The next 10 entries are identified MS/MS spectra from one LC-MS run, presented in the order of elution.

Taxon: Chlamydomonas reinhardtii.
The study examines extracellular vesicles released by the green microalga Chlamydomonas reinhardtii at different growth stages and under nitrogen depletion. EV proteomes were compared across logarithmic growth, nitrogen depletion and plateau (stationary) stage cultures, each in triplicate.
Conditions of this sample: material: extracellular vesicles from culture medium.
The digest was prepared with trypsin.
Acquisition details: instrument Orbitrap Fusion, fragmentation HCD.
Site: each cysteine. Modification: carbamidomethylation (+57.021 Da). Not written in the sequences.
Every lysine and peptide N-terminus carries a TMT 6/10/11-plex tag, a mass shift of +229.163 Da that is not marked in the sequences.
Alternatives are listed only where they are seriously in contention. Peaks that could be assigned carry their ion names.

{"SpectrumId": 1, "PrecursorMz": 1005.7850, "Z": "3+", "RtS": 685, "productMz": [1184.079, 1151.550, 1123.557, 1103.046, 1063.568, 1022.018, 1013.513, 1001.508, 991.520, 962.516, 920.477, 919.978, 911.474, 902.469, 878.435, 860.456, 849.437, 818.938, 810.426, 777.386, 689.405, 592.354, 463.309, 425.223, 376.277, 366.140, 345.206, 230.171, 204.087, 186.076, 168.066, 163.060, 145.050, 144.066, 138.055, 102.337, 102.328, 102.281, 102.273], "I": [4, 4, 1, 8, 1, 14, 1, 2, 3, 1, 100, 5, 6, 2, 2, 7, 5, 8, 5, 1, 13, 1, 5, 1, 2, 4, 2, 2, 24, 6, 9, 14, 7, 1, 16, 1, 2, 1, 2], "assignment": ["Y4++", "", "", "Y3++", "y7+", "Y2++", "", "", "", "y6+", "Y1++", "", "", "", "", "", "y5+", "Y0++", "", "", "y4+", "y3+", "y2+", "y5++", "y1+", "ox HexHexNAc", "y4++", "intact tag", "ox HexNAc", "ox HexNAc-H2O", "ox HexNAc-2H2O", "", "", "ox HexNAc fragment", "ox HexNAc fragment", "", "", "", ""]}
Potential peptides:
- TN[Glycan:HexNAc2Hex6]ETLCPESK, 90%
Calculated mass: 3014.3301 Da
Bond coverage: 7 of 9
Residues whose order the peaks leave open: T1-E3

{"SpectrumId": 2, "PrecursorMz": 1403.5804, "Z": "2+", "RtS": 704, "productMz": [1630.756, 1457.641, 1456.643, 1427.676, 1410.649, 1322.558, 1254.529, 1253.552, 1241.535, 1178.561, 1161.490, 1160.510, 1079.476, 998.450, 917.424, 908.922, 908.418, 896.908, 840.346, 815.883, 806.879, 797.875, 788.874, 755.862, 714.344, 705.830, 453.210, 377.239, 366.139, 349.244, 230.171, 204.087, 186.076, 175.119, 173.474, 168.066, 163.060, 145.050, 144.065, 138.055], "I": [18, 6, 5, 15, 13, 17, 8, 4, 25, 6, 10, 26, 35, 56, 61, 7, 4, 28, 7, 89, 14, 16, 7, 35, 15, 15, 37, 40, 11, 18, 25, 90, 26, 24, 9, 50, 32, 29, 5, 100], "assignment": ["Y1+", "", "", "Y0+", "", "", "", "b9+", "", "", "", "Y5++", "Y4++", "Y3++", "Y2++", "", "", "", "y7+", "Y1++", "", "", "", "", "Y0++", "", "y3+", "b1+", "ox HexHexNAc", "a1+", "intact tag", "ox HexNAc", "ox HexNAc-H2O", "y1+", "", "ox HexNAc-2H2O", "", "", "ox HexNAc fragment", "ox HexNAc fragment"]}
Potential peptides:
- FPN[Glycan:HexNAc2Hex6]GTNDYDR, 90%
Calculated mass: 2805.1437 Da
Bond coverage: 4 of 9
Residues whose order the peaks leave open: P2-N3, G4-D7, Y8-D9

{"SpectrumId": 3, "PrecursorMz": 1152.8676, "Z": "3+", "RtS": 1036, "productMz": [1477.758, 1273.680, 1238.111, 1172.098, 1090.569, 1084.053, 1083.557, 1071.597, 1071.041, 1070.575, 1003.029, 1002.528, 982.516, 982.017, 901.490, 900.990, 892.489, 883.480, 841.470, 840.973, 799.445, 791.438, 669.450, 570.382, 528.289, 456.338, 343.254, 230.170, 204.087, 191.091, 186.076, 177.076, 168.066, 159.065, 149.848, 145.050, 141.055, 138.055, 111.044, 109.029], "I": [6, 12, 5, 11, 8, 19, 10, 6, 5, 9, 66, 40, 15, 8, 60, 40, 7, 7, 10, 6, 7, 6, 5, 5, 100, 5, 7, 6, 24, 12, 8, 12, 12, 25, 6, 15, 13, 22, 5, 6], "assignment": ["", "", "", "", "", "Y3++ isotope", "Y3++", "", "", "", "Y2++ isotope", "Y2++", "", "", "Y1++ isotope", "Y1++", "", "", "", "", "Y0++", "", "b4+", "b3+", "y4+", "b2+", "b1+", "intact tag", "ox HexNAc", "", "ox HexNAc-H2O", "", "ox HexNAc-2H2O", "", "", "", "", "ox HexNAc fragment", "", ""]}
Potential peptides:
- LLNVNATDPQQR carrying about 1858 Da of N-glycan of unsettled composition, taking the precursor as the M+1 isotope peak, 90%

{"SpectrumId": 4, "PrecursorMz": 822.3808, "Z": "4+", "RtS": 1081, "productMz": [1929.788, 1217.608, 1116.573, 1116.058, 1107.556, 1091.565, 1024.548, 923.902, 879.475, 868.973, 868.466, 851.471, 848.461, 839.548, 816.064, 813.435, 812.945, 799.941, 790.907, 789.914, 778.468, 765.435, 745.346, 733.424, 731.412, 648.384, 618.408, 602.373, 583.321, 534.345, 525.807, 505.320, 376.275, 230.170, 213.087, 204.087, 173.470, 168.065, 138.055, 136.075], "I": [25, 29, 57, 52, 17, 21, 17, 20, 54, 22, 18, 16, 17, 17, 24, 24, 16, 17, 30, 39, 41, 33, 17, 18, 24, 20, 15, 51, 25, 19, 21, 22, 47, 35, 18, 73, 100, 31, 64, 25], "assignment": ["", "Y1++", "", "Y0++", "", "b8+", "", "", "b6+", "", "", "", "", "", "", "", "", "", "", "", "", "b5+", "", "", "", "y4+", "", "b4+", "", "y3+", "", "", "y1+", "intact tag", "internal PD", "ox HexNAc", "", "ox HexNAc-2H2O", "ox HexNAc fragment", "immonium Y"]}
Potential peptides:
- GTTLYNPDYDDVN[Glycan:HexNAc2Hex4]GTK with an M+1 precursor, 90%
Calculated mass: 3284.4860 Da
Bond coverage: 7 of 15
Residues whose order the peaks leave open: G1-L4, P7-D8, Y9-V12, G14-T15

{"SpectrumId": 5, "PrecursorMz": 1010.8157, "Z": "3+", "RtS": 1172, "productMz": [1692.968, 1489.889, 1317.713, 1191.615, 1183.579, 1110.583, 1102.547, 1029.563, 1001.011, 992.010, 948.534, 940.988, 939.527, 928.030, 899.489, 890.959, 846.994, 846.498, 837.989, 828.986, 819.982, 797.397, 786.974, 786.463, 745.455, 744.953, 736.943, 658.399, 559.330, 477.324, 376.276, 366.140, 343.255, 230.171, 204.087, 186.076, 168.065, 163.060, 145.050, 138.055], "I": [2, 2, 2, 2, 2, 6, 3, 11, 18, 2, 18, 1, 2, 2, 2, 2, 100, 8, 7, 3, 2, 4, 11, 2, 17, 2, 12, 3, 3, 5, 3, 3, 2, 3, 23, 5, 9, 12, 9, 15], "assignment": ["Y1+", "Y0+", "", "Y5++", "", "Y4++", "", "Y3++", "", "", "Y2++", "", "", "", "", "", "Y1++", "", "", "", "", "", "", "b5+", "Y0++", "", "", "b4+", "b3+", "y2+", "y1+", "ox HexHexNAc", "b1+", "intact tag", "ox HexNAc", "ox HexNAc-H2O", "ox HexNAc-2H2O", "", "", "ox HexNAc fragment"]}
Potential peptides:
- LSEVQN[Glycan:HexNAc2Hex7]LTK, 90%
Calculated mass: 3029.4203 Da
Bond coverage: 6 of 8
Residues whose order the peaks leave open: S2-E3, N6-L7

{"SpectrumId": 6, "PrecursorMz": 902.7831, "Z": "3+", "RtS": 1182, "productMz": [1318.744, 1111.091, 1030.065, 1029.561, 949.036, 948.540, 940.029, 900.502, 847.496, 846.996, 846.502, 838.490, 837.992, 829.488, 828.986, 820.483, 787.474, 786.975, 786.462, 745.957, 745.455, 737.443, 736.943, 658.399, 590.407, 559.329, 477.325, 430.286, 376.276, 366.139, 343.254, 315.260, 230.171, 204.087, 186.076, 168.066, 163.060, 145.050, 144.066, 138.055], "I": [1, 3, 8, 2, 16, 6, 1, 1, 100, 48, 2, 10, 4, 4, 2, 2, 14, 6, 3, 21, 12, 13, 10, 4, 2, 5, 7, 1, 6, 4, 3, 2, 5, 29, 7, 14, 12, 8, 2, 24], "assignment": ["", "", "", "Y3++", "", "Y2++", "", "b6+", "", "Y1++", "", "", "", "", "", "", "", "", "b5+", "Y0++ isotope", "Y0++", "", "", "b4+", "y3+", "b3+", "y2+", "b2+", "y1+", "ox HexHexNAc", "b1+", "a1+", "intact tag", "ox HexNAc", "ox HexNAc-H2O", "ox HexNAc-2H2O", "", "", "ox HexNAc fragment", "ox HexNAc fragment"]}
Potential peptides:
- LSEVQN[Glycan:HexNAc2Hex5]LTK, 90%
Calculated mass: 2705.3146 Da
Bond coverage: 8 of 8
Residues whose order the peaks leave open: none

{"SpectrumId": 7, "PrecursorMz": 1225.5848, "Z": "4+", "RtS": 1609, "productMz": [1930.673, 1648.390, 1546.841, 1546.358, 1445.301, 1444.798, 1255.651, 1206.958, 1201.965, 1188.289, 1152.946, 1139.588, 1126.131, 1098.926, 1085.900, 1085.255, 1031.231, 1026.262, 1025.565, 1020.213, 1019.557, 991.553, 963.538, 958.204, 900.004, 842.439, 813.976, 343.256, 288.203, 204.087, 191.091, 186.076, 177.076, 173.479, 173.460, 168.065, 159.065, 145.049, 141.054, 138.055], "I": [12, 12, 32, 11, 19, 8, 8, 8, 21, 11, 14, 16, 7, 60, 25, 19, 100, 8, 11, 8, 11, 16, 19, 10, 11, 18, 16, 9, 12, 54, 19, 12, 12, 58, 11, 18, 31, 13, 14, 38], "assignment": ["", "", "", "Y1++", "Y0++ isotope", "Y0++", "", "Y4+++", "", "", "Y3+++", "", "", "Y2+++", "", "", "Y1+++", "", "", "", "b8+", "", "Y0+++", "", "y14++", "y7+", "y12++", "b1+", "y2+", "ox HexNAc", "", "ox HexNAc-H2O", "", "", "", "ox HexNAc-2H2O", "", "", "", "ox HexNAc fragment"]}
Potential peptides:
- LLSAGNFSAGDTVNIKPEQAELR, glycosylated (about 2011 Da of glycan, composition uncertain), 90%

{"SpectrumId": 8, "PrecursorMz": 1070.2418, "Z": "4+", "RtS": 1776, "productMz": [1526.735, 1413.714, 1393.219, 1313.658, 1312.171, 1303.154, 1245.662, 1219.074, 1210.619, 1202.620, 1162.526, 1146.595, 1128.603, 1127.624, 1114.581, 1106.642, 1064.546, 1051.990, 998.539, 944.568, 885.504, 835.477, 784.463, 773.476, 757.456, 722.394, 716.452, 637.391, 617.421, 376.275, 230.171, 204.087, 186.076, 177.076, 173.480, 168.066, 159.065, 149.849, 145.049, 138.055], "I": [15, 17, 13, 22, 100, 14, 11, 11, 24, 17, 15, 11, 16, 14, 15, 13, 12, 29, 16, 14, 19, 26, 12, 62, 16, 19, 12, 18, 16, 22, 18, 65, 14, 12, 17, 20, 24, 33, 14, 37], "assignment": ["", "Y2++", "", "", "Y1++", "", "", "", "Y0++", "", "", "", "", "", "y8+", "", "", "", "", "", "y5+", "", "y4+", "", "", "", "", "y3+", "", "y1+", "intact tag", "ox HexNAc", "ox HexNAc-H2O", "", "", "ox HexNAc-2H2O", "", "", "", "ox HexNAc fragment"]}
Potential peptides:
- LLGNNSDVYTGGDTFNFK, glycosylated (about 1858 Da of glycan, composition uncertain), 90%

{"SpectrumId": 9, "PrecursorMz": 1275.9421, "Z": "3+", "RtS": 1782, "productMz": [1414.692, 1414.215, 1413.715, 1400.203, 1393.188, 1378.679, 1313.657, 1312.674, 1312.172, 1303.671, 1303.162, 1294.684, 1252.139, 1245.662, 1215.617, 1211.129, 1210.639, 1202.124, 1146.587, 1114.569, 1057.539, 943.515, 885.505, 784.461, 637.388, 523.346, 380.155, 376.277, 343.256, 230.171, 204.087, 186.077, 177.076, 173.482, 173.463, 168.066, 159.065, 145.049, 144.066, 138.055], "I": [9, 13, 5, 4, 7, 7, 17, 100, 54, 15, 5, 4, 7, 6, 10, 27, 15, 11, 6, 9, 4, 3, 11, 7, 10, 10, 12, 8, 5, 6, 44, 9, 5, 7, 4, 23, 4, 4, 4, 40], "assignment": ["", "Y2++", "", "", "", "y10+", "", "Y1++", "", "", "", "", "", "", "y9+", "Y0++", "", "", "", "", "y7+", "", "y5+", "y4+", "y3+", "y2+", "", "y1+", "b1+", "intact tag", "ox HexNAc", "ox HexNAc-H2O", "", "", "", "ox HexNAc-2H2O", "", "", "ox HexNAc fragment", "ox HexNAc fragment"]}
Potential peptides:
- LLGNTTDVYASGDTFNFK, glycosylated (about 1404 Da of glycan, composition uncertain), taking the precursor as the M+1 isotope peak, 90%

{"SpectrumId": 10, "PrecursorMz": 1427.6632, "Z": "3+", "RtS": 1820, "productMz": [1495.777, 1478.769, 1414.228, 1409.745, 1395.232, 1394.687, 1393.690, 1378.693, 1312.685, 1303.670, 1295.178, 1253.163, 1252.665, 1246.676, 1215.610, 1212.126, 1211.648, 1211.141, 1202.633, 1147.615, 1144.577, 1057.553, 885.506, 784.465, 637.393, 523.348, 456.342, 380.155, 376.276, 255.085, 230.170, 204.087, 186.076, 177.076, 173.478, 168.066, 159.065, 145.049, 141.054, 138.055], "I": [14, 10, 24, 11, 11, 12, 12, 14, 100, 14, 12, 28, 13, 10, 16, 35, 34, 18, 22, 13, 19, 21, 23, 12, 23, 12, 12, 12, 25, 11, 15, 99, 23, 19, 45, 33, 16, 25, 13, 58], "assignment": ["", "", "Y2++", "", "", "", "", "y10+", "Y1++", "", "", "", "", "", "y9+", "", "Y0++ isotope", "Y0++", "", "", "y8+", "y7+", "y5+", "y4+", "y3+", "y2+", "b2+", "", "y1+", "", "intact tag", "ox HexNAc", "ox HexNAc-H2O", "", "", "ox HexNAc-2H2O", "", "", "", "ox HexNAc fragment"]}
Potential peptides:
- LLGNTTDVYASGDTFNFK, glycosylated (about 1858 Da of glycan, composition uncertain), taking the precursor as the M+2 isotope peak, 90%